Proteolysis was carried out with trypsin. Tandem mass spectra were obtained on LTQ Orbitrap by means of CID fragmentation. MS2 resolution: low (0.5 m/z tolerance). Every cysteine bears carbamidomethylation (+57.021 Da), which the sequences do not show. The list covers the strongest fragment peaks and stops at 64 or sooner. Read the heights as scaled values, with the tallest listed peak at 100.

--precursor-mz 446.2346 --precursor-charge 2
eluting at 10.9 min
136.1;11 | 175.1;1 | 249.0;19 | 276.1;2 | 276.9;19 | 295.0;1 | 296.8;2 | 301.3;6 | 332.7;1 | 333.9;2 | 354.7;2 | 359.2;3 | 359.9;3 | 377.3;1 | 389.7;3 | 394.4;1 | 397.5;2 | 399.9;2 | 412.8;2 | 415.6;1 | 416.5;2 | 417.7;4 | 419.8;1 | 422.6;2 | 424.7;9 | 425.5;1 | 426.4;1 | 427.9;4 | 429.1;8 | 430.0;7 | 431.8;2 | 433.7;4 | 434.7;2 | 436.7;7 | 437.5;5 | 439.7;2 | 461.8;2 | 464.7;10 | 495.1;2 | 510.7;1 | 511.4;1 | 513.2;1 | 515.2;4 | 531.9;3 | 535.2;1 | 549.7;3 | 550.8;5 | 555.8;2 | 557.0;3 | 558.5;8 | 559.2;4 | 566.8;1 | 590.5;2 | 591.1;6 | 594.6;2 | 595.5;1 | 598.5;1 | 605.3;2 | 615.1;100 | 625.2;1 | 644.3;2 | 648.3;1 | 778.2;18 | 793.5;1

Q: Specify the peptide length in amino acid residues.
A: Length: 8 residues.

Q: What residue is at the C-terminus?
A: K = lysine.

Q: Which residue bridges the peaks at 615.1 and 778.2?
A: Spacing 163.1 -> tyrosine (Y), residue mass 163.1.

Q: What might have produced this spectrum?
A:
1. IYGQEPGK [98%]

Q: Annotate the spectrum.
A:
615.1 y6+
778.2 y7+ +Y
389.7 y7++
276.9 b2+ +IY
591.1 b5+ +GQE
249.0 a2+
136.1 imm. Y